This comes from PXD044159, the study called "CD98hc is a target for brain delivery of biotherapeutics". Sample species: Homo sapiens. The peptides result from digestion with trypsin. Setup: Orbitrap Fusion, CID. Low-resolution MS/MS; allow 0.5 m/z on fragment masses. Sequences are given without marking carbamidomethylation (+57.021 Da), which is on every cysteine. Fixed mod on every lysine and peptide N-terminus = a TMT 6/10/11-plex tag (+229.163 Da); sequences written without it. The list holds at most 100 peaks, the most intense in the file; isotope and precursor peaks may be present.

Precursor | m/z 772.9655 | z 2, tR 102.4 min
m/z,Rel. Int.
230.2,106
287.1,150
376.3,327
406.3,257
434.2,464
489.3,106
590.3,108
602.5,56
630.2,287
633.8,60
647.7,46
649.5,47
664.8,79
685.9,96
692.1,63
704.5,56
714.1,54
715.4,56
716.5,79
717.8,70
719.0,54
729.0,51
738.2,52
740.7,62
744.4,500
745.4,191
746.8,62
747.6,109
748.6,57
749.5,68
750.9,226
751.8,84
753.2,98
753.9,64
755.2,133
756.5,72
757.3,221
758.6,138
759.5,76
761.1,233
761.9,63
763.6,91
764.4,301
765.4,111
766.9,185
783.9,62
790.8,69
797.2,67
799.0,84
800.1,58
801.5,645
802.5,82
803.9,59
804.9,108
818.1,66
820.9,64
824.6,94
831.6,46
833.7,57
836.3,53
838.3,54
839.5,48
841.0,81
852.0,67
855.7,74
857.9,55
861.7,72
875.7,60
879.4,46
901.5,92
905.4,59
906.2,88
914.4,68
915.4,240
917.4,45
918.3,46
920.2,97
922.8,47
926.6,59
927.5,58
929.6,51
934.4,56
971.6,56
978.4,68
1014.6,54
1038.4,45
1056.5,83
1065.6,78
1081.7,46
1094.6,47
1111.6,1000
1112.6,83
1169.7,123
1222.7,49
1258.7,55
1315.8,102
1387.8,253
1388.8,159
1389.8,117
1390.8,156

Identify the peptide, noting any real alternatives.
- GFPVNPNTLK | near certain

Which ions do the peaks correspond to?
b1 (287.1), y1 (376.3), a2 (406.3), b2 (434.2), y2 (489.3), y3 (590.3), b4 (630.2), y4 (704.5), b5 (744.4), b5 M+1 (745.4), p-H2O²⁺ (764.4), y5 (801.5), y5 M+1 (802.5), y6 (915.4), y7 (1014.6), b8-H2O (1038.4), b8 (1056.5), y8-NH3 (1094.6), y8 (1111.6), y8 M+1 (1112.6), b9 (1169.7), y9 (1258.7)

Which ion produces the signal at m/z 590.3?
The ion at m/z 590.3 is y3, corresponding to the last 3 residues (TLK), charge 1+.

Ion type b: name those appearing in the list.
b1, b2, b4, b5, b8 and b9.

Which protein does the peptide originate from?
Pleckstrin homology-like domain family B member 2 (PHLDB2, Q86SQ0), residues 819 to 828.